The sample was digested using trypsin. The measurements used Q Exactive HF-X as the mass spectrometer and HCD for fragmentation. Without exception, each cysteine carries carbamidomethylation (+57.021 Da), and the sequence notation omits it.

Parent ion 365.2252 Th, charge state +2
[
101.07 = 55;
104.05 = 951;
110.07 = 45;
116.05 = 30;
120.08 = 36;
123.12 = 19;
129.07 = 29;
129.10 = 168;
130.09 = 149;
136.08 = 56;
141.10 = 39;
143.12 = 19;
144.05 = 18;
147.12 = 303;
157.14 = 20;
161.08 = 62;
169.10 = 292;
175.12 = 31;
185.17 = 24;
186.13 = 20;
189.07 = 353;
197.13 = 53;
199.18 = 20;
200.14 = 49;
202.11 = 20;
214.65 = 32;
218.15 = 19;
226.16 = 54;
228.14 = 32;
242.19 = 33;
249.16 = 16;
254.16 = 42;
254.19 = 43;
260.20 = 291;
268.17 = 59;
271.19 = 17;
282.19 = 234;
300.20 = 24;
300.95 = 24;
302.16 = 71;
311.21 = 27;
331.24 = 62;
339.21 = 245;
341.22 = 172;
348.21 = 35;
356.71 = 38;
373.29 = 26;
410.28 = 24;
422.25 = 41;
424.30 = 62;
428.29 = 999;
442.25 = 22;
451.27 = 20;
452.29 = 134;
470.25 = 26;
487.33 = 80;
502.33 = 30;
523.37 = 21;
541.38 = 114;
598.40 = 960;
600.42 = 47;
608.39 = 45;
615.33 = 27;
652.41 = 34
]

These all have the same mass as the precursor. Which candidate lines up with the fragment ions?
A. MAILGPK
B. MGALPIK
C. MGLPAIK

MGLPAIK, candidate C. Totals of matched b and y ions: 2 for A, 7 for B and 11 for C.

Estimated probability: 0.99
Peaks accounted for:
147.12	y1
260.20	y2
331.24	y3
428.29	y4
214.65	y4^2
541.38	y5
271.19	y5^2
598.40	y6
189.07	b2
302.16	b3
470.25	b5
129.10	y1-H2O
130.09	y1-NH3
242.19	y2-H2O
410.28	y4-H2O
161.08	a2
442.25	a5
356.71	precursor-NH3^2
141.10	internal-PA-CO
169.10	internal-PA
268.17	internal-GLP
282.19	internal-LPA
339.21	internal-GLPA
104.05	immonium M